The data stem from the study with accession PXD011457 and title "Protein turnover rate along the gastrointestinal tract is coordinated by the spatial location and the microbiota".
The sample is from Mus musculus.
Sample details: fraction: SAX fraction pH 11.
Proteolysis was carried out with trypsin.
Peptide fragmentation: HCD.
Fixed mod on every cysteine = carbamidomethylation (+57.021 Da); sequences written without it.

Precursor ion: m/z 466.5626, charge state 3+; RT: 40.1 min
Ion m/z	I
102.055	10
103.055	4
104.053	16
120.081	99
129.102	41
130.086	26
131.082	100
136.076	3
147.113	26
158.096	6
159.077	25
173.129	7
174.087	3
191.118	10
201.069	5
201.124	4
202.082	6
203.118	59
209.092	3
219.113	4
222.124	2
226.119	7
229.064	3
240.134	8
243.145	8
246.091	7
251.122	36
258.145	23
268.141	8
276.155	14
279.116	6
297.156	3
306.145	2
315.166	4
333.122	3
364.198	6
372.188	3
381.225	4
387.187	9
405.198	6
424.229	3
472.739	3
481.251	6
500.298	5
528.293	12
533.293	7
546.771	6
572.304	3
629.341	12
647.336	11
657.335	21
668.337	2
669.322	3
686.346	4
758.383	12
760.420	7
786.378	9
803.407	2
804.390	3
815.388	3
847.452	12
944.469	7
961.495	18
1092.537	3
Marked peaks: 102.055 is immonium E, 104.053 is immonium M, 120.081 is immonium F, 129.102 is y1-H2O, 130.086 is y1-NH3, 131.082 is a2, 147.113 is y1, 159.077 is b2, 173.129 is SL-CO internal, 174.087 is NS-CO internal, 191.118 is AF-CO internal, 201.124 is SL internal, 202.082 is NS internal, 219.113 is AF internal, 243.145 is NK internal, 246.091 is MN internal, 251.122 is FM-CO internal, 258.145 is y2-H2O, 276.155 is y2, 279.116 is FM internal, 306.145 is b3, 315.166 is y5-H2O²⁺, 333.122 is MNS internal, 372.188 is NKE internal, 387.187 is y3-H2O, 405.198 is y3, 424.229 is y7²⁺, 472.739 is y8-NH3²⁺, 481.251 is y8²⁺, 533.293 is y4, 546.771 is y9²⁺, 647.336 is y5, 760.420 is y6, 847.452 is y7, 944.469 is y8-NH3, 961.495 is y8, 1092.537 is y9
Proposed peptide: SAFMNSLNKEEK (prob. 99%)
Modifications: none
Chemical formula: C59H96N16O21S
Monoisotopic mass: 1396.6657 Da
Explained intensity: 73%
Protein match: E3 ubiquitin-protein ligase TRIM31 (Trim31, Q8R0K2)
Species: Mus musculus
Precursor neutral mass: 1396.666 Da
Residues the ladder does not order: S1-A2